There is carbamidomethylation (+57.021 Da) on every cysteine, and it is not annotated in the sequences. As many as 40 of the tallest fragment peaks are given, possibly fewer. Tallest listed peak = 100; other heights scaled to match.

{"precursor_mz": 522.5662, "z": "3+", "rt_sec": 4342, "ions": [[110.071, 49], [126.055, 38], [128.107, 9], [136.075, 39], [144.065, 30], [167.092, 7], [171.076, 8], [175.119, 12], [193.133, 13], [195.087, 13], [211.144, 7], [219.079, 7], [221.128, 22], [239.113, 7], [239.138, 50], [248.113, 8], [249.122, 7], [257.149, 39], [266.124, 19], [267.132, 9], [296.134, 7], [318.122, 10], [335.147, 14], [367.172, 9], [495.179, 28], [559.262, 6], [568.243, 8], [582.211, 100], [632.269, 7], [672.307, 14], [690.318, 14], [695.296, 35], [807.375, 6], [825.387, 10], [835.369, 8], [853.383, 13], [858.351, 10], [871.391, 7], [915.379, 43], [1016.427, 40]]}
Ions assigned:
imm H	110.071
imm Y	136.075
a1	144.065
internal GH-CO	167.092
y1	175.119
internal GH	195.087
internal HT	239.113
a2	257.149
internal AGH	266.124
b2-H2O	267.132
internal GHT	296.134
y2-NH3	318.122
y2	335.147
internal AGHT	367.172
y3	495.179
y9-H2O^2	568.243
y4	582.211
y11-H2O^2	632.269
b7-H2O	690.318
y5	695.296
b8-H2O	853.383
y6	858.351
b8	871.391
y7	915.379
y8	1016.427
Interpretation: (+42.01)-ELAGHTGYLSCCR
Confidence: more likely than not, 70%
Also possible: none of these, less likely, 30%
Observed mass: 1564.677 Da

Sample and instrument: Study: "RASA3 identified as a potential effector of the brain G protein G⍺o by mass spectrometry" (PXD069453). Species sampled: Mus musculus. Conditions of this sample: material: whole brain lysate immunoprecipitate; treatment: anti-Gαo IP, GDP; dose: 100 µM nucleotide; extract: gel plug in-gel tryptic digest. The proteins were cleaved with trypsin. The peptide ions were fragmented by HCD; the mass spectrometer was Q Exactive Plus.